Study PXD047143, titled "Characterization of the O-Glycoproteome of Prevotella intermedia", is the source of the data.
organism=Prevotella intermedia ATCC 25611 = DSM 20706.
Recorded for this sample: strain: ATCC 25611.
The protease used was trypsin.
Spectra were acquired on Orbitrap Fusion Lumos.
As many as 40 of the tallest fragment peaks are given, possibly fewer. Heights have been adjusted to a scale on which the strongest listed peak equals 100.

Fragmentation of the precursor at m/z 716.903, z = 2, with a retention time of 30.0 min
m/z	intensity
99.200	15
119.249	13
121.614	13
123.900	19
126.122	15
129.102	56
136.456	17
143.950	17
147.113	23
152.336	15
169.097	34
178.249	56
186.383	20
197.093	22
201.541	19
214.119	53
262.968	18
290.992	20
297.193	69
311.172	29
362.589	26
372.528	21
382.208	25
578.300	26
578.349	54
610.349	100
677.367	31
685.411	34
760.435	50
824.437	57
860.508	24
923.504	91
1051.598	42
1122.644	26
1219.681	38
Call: VNPAKVFVNGM(+15.99)LK (99%)
Theoretical neutral mass: 1431.7908 Da
Explained intensity: 69%
Precursor neutral mass: 1431.791 Da
Labelled peaks:
* 129.102 = y1-H2O
* 147.113 = y1
* 169.097 = internal-PA
* 197.093 = b2-NH3
* 214.119 = b2
* 297.193 = internal-PAK
* 311.172 = b3
* 382.208 = b4
* 578.300 = y5
* 578.349 = y11-CH4SO^2
* 610.349 = y11^2
* 677.367 = y6
* 760.435 = y7-CH4SO
* 824.437 = y7
* 923.504 = y8
* 1051.598 = y9
* 1122.644 = y10
* 1219.681 = y11